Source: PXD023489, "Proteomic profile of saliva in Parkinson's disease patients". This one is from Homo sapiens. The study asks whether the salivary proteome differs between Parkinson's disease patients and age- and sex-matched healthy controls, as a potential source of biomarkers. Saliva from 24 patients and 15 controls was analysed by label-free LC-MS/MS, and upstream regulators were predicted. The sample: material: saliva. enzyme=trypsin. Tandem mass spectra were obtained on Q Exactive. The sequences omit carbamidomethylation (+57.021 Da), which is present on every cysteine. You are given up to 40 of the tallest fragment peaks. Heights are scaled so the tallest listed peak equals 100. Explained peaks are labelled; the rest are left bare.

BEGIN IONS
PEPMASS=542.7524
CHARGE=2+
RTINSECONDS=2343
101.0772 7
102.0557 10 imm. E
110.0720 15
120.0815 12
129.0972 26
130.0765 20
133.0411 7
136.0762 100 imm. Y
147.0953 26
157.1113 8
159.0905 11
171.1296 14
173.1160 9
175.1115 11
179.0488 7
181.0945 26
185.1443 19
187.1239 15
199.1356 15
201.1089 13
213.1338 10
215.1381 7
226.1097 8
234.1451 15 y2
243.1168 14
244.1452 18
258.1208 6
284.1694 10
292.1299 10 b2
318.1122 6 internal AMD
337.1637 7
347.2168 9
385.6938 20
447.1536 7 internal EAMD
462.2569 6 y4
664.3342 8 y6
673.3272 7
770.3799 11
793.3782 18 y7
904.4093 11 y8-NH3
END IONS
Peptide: YQEAMDISK, probability 0.75; anything else, probability 0.25
Neutral mass: 1083.490 Da